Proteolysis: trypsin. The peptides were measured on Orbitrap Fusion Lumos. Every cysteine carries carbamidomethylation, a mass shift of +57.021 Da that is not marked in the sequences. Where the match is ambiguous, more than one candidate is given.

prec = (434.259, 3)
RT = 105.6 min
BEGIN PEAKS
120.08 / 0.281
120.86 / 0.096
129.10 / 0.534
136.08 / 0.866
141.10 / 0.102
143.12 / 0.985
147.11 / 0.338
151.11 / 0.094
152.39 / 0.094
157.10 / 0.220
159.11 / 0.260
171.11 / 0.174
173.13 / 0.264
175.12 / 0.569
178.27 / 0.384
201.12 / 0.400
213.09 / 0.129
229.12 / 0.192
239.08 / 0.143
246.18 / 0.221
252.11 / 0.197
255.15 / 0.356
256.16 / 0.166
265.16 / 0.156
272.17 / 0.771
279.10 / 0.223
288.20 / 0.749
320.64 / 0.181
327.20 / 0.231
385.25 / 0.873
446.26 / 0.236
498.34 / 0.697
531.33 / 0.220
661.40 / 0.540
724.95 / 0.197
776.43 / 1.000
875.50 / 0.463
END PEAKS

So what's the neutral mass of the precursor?
The calculation (m/z − 1.00728) × 3 returns 1299.755 Da.

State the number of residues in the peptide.
It has 12 residues.

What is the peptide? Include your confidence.
GIVGVVDYILPR (prob. 0.99)

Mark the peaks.
int. VG-CO = 129.10, immonium Y = 136.08, a2 = 143.12, int. VG = 157.10, b2 = 171.11, y1 = 175.12, y2-NH3 = 255.15, int. VGV = 256.16, y2 = 272.17, int. DY = 279.10, b4 = 327.20, y3 = 385.25, y4 = 498.34, y5 = 661.40, y6 = 776.43, y7 = 875.50

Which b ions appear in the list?
b2 and b4.

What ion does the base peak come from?
The peak at m/z 776.43 is the ion y6, which here means the last 6 residues (DYILPR), charge 1+.